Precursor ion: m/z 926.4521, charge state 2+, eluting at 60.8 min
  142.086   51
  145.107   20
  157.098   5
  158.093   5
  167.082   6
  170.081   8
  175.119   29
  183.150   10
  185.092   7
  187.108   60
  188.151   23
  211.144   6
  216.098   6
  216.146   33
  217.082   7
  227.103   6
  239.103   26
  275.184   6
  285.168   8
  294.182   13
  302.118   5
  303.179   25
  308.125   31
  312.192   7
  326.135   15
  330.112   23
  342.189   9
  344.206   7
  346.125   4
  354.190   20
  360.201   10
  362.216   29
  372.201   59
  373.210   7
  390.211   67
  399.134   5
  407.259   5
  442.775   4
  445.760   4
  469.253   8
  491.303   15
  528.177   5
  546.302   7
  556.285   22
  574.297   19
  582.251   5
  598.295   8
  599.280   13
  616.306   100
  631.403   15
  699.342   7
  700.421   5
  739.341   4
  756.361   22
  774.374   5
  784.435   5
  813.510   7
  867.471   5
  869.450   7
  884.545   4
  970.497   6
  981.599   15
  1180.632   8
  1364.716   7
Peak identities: intact tag 145.11, int. SP-CO 157.10, y1-NH3 158.09, int. SP-H2O 167.08, y1 175.12, int. PL-CO 183.15, int. SP 185.09, a1 188.15, int. PL 211.14, int. SQ 216.10, b1 216.15, int. ES 217.08, int. PE 227.10, a2 275.18, b2-H2O 285.17, int. PLT-H2O 294.18, b2 303.18, int. PLT 312.19, a3 362.22, b3-H2O 372.20, b3-H2O M+1 373.21, b3 390.21, b4-H2O 469.25, a5 546.30, b5-H2O 556.29, b5 574.30, y5-H2O 598.30, y5-NH3 599.28, y5 616.31, y6-H3PO4 699.34, y7-H3PO4 756.36, b7 784.44, b8-H2O 867.47, y8-H3PO4 869.45, y9-H3PO4 970.50, y11-H3PO4 1180.63, b13-H3PO4 1364.72
Proposed peptides:
1. (itraq4)-ASSPSPLTIGT(ph)PESQR [fairly high]
2. (itraq4)-ASSPSPLTIGTPES(ph)QR [very low]
Modifications: an iTRAQ 4-plex tag on the N-terminus and phosphorylation on T11; Monoisotopic mass: 1850.8897 Da; Share of listed intensity explained: 63%; Neutral mass: 1850.890 Da

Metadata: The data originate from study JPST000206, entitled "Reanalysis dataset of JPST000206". Organism(s): Homo sapiens. IMAC phosphopeptide enrichment, iTRAQ labelling (metastatic 116/117, parent 114/115), SCX fractionation, reversed-phase LC-MS/MS on LTQ Orbitrap Velos with HCD or CID fragmentation. Enzyme used for proteolysis: trypsin. MS/MS acquired on LTQ Orbitrap Velos.